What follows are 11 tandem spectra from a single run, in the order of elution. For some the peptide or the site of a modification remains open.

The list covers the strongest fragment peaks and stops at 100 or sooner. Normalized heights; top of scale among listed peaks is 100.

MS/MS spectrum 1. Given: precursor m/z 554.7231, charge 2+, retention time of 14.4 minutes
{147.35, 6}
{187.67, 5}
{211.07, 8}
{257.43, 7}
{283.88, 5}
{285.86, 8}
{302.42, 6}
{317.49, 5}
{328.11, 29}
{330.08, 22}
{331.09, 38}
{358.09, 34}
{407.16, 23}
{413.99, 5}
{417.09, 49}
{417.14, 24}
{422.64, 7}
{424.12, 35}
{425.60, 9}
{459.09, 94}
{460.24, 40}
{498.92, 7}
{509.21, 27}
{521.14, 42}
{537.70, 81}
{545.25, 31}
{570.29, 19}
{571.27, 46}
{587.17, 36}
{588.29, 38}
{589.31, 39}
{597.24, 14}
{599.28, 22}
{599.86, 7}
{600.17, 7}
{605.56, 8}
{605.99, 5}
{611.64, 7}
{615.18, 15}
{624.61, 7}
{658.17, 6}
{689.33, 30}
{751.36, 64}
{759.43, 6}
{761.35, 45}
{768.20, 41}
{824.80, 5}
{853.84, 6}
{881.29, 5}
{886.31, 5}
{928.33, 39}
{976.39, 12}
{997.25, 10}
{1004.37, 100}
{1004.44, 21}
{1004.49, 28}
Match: NY(+79.97)YQDTPK 0.90
Annotation: {"330.08": "a2", "358.09": "b2", "407.16": "internal YQD", "460.24": "y4", "521.14": "b3", "570.29": "y5-H2O", "571.27": "y5-NH3", "588.29": "y5", "751.36": "y6", "976.39": "y7-H2O"}

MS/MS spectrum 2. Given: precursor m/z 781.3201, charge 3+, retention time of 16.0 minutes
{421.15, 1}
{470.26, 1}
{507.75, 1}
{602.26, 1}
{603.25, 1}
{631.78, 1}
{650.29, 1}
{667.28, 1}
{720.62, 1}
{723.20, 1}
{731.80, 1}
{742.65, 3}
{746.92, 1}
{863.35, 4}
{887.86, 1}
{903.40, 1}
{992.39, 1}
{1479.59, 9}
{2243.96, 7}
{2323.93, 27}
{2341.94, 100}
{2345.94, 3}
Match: EKT(+79.97)PSPKEEDEEPES(+79.97)PPEK 0.55; else EKTPS(+79.97)PKEEDEEPES(+79.97)PPEK 0.05
Annotation (first sequence): {"421.15": "b3-H2O", "470.26": "y4", "602.26": "b10-H2O^2", "667.28": "b11-NH3^2", "731.80": "b12-NH3^2", "863.35": "y7", "887.86": "b15-H3PO4^2", "903.40": "y16-H3PO4^2", "992.39": "y8", "1479.59": "b12", "2341.94": "precursor"}

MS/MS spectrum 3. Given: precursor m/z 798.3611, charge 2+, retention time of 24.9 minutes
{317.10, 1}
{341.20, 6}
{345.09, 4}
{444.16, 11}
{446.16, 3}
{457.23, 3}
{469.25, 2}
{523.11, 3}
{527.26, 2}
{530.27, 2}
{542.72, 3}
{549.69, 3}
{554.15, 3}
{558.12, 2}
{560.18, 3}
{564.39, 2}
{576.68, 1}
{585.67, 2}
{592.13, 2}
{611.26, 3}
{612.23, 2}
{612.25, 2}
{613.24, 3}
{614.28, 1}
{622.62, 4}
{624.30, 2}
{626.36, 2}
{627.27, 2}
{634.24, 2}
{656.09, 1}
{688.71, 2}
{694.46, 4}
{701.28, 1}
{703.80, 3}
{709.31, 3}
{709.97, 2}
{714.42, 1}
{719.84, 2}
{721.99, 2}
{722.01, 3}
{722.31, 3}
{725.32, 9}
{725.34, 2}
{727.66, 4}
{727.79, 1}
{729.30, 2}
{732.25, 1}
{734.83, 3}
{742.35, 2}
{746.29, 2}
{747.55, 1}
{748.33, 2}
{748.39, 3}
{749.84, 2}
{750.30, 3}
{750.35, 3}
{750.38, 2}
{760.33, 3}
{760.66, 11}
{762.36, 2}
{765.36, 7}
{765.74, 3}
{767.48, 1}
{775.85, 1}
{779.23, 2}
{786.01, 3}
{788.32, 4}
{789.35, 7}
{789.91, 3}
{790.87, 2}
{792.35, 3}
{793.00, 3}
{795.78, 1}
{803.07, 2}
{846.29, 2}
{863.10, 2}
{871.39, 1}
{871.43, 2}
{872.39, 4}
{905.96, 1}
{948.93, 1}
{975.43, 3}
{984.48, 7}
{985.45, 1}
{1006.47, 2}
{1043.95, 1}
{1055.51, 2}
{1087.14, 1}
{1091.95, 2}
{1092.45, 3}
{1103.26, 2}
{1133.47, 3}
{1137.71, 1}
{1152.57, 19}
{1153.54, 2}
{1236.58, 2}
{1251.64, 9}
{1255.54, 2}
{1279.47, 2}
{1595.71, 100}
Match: TY(+79.97)VPALEQSADGHK 0.98
Annotation: {"317.10": "a2", "341.20": "y3", "345.09": "b2", "444.16": "b3", "527.26": "y5", "612.25": "b5", "614.28": "y6", "725.32": "b6", "742.35": "y7", "789.35": "precursor-H2O^2", "871.39": "y8", "984.48": "y9", "1055.51": "y10", "1152.57": "y11", "1251.64": "y12", "1255.54": "b11", "1595.71": "precursor"}

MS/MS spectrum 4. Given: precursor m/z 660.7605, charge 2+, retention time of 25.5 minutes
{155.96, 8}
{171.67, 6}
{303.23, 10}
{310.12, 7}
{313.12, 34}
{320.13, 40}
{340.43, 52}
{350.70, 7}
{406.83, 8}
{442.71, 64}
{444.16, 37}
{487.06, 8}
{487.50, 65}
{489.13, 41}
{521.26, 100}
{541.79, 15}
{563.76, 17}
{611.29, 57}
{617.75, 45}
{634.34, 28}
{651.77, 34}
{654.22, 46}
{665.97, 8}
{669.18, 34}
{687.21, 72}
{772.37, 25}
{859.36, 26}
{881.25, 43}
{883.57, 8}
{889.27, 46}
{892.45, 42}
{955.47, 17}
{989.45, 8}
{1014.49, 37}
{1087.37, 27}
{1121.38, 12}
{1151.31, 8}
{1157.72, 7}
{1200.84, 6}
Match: SIY(+79.97)Y(+79.97)ITGESK 0.60; else S(+79.97)IYY(+79.97)ITGESK 0.20; else S(+79.97)IY(+79.97)YITGESK 0.05
Annotation (first sequence): {"444.16": "b3", "521.26": "y5", "634.34": "y6", "669.18": "b4-H2O", "859.36": "y7-H2O", "1087.37": "b8"}

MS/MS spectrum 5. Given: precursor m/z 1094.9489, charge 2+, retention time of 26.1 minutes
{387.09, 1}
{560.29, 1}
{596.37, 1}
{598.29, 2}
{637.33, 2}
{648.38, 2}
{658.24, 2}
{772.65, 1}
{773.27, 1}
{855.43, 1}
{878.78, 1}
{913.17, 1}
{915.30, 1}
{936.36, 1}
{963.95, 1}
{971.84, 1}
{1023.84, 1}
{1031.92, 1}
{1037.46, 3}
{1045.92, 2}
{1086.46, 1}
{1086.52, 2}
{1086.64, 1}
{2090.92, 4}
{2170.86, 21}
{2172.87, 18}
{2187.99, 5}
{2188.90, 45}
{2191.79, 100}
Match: QPSDGMERPSSLMDSS(+79.97)QEK 0.30; else QPSDGMERPSSLMDS(+79.97)SQEK 0.30
Annotation (first sequence): {"658.24": "y5", "773.27": "y6", "2188.90": "precursor"}

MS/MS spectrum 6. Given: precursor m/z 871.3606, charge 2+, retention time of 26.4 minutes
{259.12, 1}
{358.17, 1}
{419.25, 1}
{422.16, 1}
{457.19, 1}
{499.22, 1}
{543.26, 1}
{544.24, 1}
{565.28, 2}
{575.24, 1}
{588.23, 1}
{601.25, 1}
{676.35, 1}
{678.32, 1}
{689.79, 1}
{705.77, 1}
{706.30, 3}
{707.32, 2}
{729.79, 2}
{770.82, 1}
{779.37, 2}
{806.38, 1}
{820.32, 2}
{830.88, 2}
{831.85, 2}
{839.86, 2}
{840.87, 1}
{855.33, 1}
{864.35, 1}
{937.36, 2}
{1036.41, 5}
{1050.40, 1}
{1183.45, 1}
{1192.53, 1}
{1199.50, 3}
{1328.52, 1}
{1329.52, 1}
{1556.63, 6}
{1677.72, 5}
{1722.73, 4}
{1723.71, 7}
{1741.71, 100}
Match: NAVEEYVY(+79.97)EM(+15.99)RDK 0.90
Annotation: {"565.28": "y4", "706.30": "b6", "937.36": "y6", "1036.41": "y7", "1199.50": "y8", "1328.52": "y9", "1329.52": "y9 M+1", "1556.63": "y11", "1741.71": "precursor"}

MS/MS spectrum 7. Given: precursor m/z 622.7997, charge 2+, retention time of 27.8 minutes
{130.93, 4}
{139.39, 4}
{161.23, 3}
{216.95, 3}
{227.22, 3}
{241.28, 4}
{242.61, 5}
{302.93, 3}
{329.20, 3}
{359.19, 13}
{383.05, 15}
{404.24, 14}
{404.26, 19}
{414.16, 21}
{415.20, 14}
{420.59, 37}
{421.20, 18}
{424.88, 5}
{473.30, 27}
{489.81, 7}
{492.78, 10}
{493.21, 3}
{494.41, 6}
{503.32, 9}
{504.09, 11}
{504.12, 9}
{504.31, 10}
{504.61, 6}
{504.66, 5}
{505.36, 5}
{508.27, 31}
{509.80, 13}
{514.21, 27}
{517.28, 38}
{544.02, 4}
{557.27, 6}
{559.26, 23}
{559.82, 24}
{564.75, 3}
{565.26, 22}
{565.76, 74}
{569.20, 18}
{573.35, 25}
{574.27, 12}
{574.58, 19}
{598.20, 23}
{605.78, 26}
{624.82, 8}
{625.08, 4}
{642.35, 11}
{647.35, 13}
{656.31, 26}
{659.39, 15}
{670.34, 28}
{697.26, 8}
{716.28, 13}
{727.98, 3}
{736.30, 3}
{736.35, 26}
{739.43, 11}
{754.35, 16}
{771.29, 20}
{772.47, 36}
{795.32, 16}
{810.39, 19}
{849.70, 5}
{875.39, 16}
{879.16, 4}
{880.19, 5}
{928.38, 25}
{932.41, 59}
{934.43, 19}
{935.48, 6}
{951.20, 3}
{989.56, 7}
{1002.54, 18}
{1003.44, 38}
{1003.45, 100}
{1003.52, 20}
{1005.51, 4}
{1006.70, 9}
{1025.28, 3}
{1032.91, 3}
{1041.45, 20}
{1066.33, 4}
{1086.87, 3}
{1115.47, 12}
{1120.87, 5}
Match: LQAGEY(+79.97)VSLGK 0.99
Annotation: {"404.24": "y4", "503.32": "y5", "875.39": "y7", "928.38": "b8", "932.41": "y8", "1003.45": "y9", "1041.45": "b9"}

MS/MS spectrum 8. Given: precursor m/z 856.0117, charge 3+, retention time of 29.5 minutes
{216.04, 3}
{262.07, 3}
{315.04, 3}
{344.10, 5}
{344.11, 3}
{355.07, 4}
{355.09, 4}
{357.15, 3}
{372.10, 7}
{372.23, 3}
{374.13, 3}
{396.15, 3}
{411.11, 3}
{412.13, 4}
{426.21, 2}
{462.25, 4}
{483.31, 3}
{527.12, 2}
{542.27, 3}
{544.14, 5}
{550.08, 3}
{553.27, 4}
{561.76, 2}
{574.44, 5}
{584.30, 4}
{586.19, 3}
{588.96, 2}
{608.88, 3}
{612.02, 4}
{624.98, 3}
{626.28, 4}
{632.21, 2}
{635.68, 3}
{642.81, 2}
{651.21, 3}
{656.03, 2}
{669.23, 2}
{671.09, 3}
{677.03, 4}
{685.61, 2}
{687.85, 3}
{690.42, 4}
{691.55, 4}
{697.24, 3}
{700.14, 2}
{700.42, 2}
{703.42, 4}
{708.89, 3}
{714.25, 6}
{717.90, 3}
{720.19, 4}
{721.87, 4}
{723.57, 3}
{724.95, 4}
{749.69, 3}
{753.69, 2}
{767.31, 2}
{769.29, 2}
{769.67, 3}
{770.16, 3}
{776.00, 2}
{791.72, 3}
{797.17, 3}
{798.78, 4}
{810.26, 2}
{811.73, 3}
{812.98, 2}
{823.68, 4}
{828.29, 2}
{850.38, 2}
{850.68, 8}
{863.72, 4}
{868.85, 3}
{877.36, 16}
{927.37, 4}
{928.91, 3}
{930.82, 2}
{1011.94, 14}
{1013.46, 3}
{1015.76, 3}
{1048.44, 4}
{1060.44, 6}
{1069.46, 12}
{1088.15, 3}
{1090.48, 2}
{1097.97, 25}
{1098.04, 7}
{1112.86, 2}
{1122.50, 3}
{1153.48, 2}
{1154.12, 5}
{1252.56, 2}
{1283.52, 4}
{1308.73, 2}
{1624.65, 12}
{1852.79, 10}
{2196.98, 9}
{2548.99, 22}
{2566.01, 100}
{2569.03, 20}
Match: Y(+79.97)QGDGIVEDEEETMENNEEKK 0.90
Annotation: {"216.04": "a1", "344.10": "a2", "355.07": "b2-NH3", "372.10": "b2", "411.11": "b3-H2O", "527.12": "b4-NH3", "544.14": "b4", "561.76": "y9^2", "626.28": "y10^2", "697.24": "b6-NH3", "714.25": "b6", "868.85": "y14-NH3^2", "877.36": "y14^2", "1011.94": "y17^2", "1060.44": "y18-H2O^2", "1069.46": "y18^2", "1097.97": "y19^2", "1122.50": "y9", "1153.48": "y20-NH3^2", "1624.65": "y13", "1852.79": "y15", "2566.01": "precursor"}

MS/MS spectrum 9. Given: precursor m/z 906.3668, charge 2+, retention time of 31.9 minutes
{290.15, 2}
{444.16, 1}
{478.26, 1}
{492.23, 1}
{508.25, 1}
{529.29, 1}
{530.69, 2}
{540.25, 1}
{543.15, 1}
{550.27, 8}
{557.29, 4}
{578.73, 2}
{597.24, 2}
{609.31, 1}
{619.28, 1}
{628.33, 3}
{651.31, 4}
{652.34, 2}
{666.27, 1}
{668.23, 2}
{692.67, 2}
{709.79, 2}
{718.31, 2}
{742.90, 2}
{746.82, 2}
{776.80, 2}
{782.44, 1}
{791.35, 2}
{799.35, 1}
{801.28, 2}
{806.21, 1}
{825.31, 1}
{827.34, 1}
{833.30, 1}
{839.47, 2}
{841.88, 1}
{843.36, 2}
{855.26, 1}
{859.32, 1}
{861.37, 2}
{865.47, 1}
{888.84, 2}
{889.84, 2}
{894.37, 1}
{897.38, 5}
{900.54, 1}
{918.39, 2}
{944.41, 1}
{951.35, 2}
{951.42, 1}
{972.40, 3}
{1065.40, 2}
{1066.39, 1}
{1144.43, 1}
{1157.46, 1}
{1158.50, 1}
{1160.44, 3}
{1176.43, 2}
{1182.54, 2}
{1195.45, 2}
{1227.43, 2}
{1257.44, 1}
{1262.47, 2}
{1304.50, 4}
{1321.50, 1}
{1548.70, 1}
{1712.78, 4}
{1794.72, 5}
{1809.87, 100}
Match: DDFLQQNGY(+79.97)TPYDR 0.99
Annotation: {"550.27": "y4", "597.24": "y9^2", "619.28": "b5", "651.31": "y5", "791.35": "y12^2", "843.36": "b7-H2O", "861.37": "b7", "897.38": "precursor-H2O^2", "918.39": "b8", "951.35": "y7", "1065.40": "y8", "1176.43": "y9-NH3", "1262.47": "b10", "1304.50": "y10-NH3", "1321.50": "y10"}

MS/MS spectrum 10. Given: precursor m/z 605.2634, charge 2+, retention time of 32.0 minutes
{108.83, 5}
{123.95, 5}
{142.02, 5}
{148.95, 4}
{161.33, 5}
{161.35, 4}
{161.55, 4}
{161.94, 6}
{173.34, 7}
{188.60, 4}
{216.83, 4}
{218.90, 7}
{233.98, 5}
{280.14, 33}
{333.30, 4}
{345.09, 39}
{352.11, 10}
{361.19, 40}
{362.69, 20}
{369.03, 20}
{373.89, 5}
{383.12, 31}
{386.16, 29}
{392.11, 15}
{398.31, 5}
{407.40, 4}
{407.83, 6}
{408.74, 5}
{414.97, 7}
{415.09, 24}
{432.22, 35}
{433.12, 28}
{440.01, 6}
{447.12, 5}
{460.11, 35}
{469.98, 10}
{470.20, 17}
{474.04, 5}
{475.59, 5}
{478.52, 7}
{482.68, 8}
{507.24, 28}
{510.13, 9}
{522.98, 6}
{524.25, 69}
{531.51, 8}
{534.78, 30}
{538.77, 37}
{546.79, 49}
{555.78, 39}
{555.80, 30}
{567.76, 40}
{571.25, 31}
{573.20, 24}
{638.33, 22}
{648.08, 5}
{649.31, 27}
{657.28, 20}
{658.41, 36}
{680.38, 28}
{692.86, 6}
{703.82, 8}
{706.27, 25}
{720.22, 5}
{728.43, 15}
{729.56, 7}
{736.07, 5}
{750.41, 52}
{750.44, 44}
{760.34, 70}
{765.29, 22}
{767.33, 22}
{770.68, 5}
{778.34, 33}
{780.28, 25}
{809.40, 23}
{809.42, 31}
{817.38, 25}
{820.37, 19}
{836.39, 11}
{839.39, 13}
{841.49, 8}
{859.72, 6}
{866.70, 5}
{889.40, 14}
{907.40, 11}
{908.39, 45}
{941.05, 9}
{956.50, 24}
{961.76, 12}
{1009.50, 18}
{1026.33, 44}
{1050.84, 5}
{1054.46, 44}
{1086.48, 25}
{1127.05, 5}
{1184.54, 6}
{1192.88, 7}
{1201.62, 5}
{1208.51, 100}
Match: DTY(+79.97)LLYEGR 0.80; else DT(+79.97)YLLYEGR 0.05
Annotation (first sequence): {"361.19": "y3", "460.11": "b3", "524.25": "y4", "573.20": "b4", "750.41": "y6"}

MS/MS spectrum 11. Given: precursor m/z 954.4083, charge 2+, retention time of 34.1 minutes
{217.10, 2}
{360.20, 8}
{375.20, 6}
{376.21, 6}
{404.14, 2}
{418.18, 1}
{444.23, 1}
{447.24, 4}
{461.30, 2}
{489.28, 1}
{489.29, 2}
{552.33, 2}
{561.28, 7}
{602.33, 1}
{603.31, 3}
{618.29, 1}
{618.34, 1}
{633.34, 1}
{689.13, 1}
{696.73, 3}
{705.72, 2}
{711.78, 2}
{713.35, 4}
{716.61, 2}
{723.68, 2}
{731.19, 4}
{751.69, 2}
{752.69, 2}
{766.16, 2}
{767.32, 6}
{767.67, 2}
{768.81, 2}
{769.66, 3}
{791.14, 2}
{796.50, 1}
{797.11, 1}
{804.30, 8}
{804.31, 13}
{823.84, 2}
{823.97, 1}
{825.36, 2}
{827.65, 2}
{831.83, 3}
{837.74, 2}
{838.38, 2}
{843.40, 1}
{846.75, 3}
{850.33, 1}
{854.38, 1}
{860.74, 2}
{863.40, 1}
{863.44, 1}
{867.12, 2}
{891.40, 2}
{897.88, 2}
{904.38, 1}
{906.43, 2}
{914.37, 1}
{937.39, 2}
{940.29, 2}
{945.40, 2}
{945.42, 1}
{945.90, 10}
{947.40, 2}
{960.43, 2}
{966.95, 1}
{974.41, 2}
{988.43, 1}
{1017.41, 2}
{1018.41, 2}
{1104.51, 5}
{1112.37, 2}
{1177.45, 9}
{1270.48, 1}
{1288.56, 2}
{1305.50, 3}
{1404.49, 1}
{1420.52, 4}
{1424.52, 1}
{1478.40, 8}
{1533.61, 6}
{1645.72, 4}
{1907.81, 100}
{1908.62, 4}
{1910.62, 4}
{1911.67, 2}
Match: NFILDQC(+57.02)NVY(+79.97)NSGQR 0.99
Annotation: {"360.20": "y3", "375.20": "b3", "447.24": "y4", "561.28": "y5", "603.31": "b5", "713.35": "b6-H2O", "767.32": "y12^2", "804.30": "y6", "823.84": "y13^2", "863.40": "a7", "891.40": "b7", "945.40": "precursor-H2O^2", "945.90": "precursor-NH3^2", "988.43": "b8-NH3", "1017.41": "y8", "1104.51": "b9", "1177.45": "y9", "1305.50": "y10", "1420.52": "y11", "1533.61": "y12", "1907.81": "precursor"}

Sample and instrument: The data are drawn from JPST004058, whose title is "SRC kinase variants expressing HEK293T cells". Species sampled: Homo sapiens. Recorded for this sample: strain: HEK293T; material: cell lysate; extract: TiO2 phosphopeptide enrichment. Protein cleavage by trypsin.